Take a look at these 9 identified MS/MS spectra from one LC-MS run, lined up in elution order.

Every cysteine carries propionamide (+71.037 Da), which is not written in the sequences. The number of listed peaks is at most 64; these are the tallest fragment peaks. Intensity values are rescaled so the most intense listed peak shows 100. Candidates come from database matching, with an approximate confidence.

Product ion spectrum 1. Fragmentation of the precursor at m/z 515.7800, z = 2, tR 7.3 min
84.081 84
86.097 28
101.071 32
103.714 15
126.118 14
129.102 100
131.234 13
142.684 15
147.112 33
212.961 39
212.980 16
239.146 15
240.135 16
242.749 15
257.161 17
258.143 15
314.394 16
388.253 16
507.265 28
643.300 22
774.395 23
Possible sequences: {"KQQEELQK": "very likely, 90%"}
Error: -0.0 ppm
Peak identities:
84.081: imm K-17
86.097: imm L/I
101.071: imm Q
129.102: y(1)-18
147.112: y(1)
239.146: b(2)-18
240.135: b(2)-17
257.161: b(2)
258.143: y(2)-17
388.253: y(3)
507.265: prec-17(2+)
643.300: b(5)
774.395: y(6)

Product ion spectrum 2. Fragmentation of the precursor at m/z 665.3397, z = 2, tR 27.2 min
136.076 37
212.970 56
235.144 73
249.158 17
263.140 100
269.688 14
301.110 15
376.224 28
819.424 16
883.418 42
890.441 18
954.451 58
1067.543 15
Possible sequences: {"VYIASSSGSM[+15.9949]AIK": "very likely, 90%"}
Error: +0.2 ppm
Peak identities:
136.076: imm Y
235.144: a(2)
263.140: b(2)
376.224: b(3)
819.424: y(9)-64
883.418: y(9)
954.451: y(10)
1067.543: y(11)

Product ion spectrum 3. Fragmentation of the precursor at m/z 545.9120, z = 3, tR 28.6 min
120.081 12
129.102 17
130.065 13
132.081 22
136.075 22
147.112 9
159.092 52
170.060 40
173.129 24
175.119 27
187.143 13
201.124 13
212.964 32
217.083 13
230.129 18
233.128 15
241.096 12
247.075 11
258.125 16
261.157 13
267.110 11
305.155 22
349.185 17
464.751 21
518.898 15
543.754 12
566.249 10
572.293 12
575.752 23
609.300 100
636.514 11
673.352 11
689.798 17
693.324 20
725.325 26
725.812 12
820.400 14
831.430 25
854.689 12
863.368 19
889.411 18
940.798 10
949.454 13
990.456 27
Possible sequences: {"WAVEHEGAM[+15.9949]PYSSR": "very likely, 90%"}
Error: -0.3 ppm
Peak identities:
136.075: imm Y
159.092: imm W
175.119: y(1)
230.129: a(2)
258.125: b(2)
305.155: y(5)(2+)
349.185: y(3)
543.754: y(10)-64(2+)
575.752: y(10)(2+)
609.300: y(5)
693.324: y(13)-64(2+)
725.325: y(13)(2+)
820.400: y(8)-64

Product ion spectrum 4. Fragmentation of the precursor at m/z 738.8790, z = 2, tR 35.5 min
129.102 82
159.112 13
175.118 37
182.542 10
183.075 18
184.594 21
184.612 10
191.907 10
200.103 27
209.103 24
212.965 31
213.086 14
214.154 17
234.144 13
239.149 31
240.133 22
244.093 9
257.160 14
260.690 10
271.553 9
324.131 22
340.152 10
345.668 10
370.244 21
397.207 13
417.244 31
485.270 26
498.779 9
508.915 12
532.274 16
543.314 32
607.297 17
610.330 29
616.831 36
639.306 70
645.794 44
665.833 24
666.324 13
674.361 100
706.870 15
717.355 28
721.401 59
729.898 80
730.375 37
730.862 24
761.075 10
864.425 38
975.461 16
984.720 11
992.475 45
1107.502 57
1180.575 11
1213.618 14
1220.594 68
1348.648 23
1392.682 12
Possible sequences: {"KQIDQFANDIER": "near certain, 99%"}
Error: +4.5 ppm
Peak identities:
175.118: y(1)
239.149: b(2)-18
240.133: b(2)-17
257.160: b(2)
370.244: b(3)
417.244: y(3)
485.270: b(4)
532.274: y(4)
717.355: y(6)
864.425: y(7)
975.461: y(8)-17
992.475: y(8)
1107.502: y(9)
1220.594: y(10)
1348.648: y(11)

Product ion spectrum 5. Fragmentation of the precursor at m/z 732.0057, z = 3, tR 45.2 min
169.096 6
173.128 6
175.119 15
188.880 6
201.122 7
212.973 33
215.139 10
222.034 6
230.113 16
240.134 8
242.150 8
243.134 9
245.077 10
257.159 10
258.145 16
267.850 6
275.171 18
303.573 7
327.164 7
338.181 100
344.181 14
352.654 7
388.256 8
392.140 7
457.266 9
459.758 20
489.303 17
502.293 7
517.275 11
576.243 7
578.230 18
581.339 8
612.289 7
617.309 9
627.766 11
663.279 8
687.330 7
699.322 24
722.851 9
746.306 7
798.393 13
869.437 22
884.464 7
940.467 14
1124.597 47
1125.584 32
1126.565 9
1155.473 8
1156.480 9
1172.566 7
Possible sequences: {"M[+15.9949]DKNASTFEDVAAVSSSYQK": "very likely, 90%"}
Error: +2.6 ppm
Peak identities:
242.150: int(VAA)
257.159: y(2)-18
258.145: y(2)-17
275.171: y(2)
327.164: b(3)-64
392.140: int(FED)
576.243: b(5)
578.230: b(10)(2+)
612.289: y(5)
627.766: b(11)(2+)
663.279: b(6)
699.322: y(6)
746.306: b(7)-18
798.393: y(7)
869.437: y(8)
940.467: y(9)
1155.473: b(10)
1156.480: b(10) 13C

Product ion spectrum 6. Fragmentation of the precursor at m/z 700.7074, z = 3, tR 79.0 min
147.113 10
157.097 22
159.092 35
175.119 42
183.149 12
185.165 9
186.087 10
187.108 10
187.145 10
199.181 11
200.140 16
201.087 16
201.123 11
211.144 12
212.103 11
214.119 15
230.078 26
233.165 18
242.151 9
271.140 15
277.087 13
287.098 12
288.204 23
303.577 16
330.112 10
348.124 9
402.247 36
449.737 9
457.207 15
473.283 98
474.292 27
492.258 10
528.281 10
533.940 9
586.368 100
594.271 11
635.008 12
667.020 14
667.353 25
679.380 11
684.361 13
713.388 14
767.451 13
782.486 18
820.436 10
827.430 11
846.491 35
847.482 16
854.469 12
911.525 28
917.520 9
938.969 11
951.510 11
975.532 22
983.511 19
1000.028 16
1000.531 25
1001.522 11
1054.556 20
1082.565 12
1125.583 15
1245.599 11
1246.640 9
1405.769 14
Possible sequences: {"GVNADKVGIEAAEM[+15.9949]LLANLR": "near certain, 99%"}
Error: -2.0 ppm
Peak identities:
157.097: b(2)
175.119: y(1)
186.087: int(NA)
201.087: int(EA)
214.119: int(VN)
271.140: b(3)
277.087: int(EM[+15.9949])
288.204: y(2)
330.112: int(AEM[+15.9949]-18)
348.124: int(AEM[+15.9949])
402.247: y(3)
457.207: b(5)
473.283: y(4)
492.258: b(10)(2+)
586.368: y(5)
667.353: b(7)-17
679.380: prec-64(3+)
684.361: b(7)
782.486: y(7)-64
846.491: y(7)
854.469: b(9)
911.525: y(8)-64
975.532: y(8)
983.511: b(10)
1054.556: b(11)
1125.583: b(12)
1246.640: y(11)

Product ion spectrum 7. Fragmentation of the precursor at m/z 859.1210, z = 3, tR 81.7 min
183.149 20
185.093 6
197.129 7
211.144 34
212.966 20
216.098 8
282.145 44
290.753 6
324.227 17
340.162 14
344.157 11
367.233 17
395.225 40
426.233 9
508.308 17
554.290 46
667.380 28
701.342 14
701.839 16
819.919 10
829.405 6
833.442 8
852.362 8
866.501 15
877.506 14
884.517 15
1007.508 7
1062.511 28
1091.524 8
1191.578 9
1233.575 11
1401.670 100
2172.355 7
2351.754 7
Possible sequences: {"[+42.0106]-AAPLIPLSQQIPAGNPLYESYYK": "very likely, 90%"}
Error: +1.6 ppm
Peak identities:
183.149: int(PL-28)
185.093: b(2)
211.144: int(PL)
216.098: int(SQ)
282.145: b(3)
324.227: int(PLI)
340.162: int(PAGN)
344.157: int(SQQ)
367.233: a(4)
395.225: b(4)
426.233: int(PLSQ)
508.308: b(5)
554.290: int(PLSQQ)
667.380: int(PLSQQI)
701.342: y(12)(2+)
701.839: y(12)(2+) 13C
852.362: y(6)
1062.511: y(8)
1233.575: y(10)
1401.670: y(12)

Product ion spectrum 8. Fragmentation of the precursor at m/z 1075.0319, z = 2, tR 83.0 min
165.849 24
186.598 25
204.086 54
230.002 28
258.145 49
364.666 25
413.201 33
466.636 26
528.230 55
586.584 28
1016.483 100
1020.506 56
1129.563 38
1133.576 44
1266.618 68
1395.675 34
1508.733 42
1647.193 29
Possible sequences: {"PTVDDILEHIGEFNFFQK": "very likely, 90%"}
Error: -1.6 ppm
Peak identities:
258.145: y(2)-17
413.201: b(4)
528.230: b(5)
1016.483: y(8)
1020.506: b(9)
1129.563: y(9)
1133.576: b(10)
1266.618: y(10)
1395.675: y(11)
1508.733: y(12)

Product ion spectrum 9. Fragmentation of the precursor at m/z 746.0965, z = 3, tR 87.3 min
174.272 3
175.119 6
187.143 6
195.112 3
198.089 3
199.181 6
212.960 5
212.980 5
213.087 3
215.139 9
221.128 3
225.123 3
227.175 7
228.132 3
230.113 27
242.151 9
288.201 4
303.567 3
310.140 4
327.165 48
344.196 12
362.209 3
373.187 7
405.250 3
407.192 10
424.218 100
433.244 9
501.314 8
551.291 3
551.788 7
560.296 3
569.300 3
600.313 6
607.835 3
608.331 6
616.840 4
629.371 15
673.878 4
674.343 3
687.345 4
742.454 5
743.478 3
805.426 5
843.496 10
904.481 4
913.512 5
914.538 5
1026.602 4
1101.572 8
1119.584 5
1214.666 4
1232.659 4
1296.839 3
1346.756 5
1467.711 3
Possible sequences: {"LTFAPFQVQSLLLLLQPPPN": "near certain, 99%"}
Error: +0.4 ppm
Peak identities:
187.143: a(2)
195.112: int(PP)
199.181: int(LL-28)
213.087: y(2)-17
215.139: b(2)
227.175: int(LL)
228.132: int(QV)
230.113: y(2)
242.151: int(LQ)
310.140: y(3)-17
327.165: y(3)
344.196: b(3)-18
362.209: b(3)
373.187: int(PFQ)
405.250: a(4)
407.192: y(4)-17
424.218: y(4)
433.244: b(4)
600.313: int(PFQVQ)
687.345: int(PFQVQS)
805.426: b(7)
904.481: b(8)
1101.572: b(10)-18
1119.584: b(10)
1214.666: b(11)-18
1232.659: b(11)

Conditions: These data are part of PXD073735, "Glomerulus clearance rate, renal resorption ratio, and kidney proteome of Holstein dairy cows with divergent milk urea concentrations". Source species: Bos taurus. Experimental condition: strain: German Holstein; material: kidney cortex and medulla; medium: total mixed ration, 15% crude protein. enzyme=trypsin. Mass spectrometer used: Q Exactive HF.